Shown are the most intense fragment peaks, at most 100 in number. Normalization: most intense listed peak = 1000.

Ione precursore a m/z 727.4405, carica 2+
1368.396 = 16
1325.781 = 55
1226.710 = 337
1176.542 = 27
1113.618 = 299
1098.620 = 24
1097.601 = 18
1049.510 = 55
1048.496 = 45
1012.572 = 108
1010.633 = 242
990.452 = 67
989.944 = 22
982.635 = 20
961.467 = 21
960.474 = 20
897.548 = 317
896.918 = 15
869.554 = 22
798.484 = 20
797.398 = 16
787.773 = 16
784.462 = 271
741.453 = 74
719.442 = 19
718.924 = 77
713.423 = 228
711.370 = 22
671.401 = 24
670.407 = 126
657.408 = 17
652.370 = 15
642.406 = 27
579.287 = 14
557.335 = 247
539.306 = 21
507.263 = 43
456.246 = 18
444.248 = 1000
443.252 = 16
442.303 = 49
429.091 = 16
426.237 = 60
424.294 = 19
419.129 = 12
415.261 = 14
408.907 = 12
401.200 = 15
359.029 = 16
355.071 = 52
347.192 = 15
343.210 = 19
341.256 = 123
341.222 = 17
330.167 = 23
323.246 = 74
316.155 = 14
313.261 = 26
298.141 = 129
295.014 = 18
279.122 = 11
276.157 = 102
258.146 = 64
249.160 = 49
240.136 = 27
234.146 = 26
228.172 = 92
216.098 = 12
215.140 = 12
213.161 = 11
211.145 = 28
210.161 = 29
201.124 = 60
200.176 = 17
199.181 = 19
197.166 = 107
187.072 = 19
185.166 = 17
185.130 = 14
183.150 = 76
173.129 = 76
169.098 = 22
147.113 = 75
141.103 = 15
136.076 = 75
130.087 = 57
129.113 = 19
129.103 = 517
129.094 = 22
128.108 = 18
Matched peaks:
* 147.113 = y1
* 276.157 = y2
* 347.192 = y3
* 444.248 = y4
* 713.423 = y7
* 784.462 = y8
* 1012.572 = y10
* 1113.618 = y11
* 1226.710 = y12
* 1325.781 = y13
* 228.172 = b2
* 341.256 = b3
* 442.303 = b4
* 557.335 = b5
* 670.407 = b6
* 741.453 = b7
* 798.484 = b8
* 897.548 = b9
* 1010.633 = b10
* 129.103 = y1-18
* 130.087 = y1-17
* 258.146 = y2-18
* 330.167 = y3-17
* 426.237 = y4-18
* 210.161 = b2-18
* 211.145 = b2-17
* 323.246 = b3-18
* 424.294 = b4-18
* 200.176 = a2
* 313.261 = a3
* 869.554 = a9
* 982.635 = a10
* 718.924 = parent-17^2
* 141.103 = internal-PA-28
* 169.098 = internal-PA
* 185.130 = internal-IA
* 185.166 = internal-VI-28
* 213.161 = internal-VI
* 215.140 = internal-IT
* 298.141 = internal-PAE
* 341.222 = internal-IAGV
* 443.252 = internal-ITDI
Plausible peptides:
  KVITDIAGVIPAEK (near certain, 99%)
Error: +7.7 ppm
Explained intensity: 79%
Bond coverage: 13 of 13
Taxon: Homo sapiens
Observed mass: 1452.866 Da
Residues the ladder does not order: none

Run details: The analysed material came from Homo sapiens. The method of fragmentation was HCD.